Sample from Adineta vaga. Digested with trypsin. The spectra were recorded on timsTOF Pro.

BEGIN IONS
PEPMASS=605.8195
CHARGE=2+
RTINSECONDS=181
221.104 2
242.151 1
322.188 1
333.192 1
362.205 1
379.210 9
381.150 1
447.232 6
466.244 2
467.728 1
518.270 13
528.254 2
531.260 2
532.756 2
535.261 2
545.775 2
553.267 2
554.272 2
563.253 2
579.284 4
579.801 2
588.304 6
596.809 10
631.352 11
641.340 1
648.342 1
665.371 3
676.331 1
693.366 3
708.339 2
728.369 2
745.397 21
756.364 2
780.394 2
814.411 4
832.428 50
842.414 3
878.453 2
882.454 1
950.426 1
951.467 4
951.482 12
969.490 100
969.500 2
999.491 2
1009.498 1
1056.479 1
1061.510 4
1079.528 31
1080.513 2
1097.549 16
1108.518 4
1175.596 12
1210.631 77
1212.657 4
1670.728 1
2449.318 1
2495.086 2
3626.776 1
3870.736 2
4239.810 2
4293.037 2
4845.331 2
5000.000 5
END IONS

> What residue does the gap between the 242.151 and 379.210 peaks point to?
The difference is 137.059, which corresponds to histidine (H), residue mass 137.059.

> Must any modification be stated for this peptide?
Modifications to report: none.

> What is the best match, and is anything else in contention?
  IQHSNLANASR: near certain

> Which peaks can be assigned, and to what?
y3 (333.192); y4 (447.232); y5 (518.270); y6 (631.352); y7 (745.397); y8 (832.428); y9 (969.490); y10 (1097.549); b2 (242.151); b3 (379.210); b4 (466.244); b6 (693.366); b8 (878.453); y7-NH3 (728.369); y9-H2O (951.482); y10-H2O (1079.528); y10-NH3 (1080.513); b5-NH3 (563.253); a6 (665.371); precursor-H2O++ (596.809); precursor (1210.631)

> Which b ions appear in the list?
b2, b3, b4, b6 and b8.

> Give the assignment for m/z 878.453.
m/z 878.453 is assigned as b8, that is, the first 8 residues (IQHSNLAN), charge 1+.

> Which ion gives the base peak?
m/z 969.490 corresponds to y9, i.e. the last 9 residues (HSNLANASR), charge 1+.

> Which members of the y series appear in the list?
y3, y4, y5, y6, y7, y8, y9 and y10.